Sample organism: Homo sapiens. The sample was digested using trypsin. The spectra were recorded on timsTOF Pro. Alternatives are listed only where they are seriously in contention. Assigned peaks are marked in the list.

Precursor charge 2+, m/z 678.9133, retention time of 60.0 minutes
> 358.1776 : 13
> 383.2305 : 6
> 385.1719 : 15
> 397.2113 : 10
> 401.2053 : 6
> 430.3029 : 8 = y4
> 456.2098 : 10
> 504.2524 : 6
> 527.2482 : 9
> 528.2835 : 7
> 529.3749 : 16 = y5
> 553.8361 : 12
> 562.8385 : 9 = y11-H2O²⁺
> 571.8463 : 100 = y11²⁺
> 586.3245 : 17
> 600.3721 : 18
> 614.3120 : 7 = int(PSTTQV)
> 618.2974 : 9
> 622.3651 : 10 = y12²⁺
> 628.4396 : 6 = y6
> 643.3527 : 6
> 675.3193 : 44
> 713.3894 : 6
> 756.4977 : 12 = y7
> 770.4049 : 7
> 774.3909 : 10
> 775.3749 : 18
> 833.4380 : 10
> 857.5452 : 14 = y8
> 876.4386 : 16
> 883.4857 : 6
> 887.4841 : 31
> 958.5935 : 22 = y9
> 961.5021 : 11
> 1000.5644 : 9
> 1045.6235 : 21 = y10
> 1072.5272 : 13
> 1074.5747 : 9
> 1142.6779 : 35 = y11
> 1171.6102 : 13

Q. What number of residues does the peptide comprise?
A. 13 amino acid residues.

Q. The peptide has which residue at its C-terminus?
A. Lysine, written K.

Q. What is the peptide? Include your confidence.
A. {"ITPSTTQVVGILK": "99%"}

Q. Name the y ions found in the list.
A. y4, y5, y6, y7, y8, y9, y10, y11 and y12.

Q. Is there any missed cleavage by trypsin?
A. No missed cleavages.

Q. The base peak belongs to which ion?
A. m/z 571.8463 represents y11²⁺, namely the last 11 residues (PSTTQVVGILK), charge 2+.

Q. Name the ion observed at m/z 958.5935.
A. Identity of m/z 958.5935: y9 - the last 9 residues (TTQVVGILK), charge 1+.